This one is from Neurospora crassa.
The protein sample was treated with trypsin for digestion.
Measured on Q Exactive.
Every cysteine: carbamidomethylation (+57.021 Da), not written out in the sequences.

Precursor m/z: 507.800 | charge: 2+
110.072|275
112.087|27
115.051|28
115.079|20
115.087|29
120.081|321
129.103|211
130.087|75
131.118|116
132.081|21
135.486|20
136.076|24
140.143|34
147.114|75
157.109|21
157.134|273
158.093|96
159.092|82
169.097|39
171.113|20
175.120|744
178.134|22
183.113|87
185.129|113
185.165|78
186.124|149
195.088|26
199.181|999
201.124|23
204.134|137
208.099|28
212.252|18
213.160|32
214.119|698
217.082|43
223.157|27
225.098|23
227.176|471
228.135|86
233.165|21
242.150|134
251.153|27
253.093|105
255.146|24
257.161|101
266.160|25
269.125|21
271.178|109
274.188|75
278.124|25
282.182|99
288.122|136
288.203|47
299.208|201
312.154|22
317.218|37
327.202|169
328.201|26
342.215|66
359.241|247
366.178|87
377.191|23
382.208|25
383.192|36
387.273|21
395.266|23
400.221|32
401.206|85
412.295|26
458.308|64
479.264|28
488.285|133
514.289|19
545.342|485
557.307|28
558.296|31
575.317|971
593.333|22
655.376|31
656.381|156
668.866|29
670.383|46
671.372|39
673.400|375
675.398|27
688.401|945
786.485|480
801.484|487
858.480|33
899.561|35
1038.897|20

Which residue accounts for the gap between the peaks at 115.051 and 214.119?
Taking the difference yields 99.068, in agreement with valine (V), residue mass 99.068.

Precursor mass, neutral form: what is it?
M = (m/z − 1.00728) × 2 = 1013.585 Da.

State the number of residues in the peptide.
It contains 10 residues.

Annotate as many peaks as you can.
imm(R-NH3) = 112.087, b2 = 115.051, y1-H2O = 157.109, internal AL-CO = 157.134, y1-NH3 = 158.093, y1 = 175.120, internal LS-H2O = 183.113, internal AL = 185.129, internal VL-CO = 185.165, a3 = 186.124, internal LL-CO = 199.181, internal LS = 201.124, internal VL = 213.160, b3 = 214.119, internal SE = 217.082, internal LL = 227.176, y2-NH3 = 271.178, internal SEA = 288.122, y2 = 288.203, a4 = 299.208, b4 = 327.202, y3-NH3 = 342.215, y3 = 359.241, internal LSEA = 401.206, y4 = 488.285, y5-H2O = 557.307, y5-NH3 = 558.296, y5 = 575.317, y6-H2O = 670.383, y6-NH3 = 671.372, y6 = 688.401, y7 = 801.484

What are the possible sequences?
GGVLLSEALR
Est. probability: 99%

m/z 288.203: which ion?
m/z 288.203 is y2: the last 2 residues (LR), charge 1+.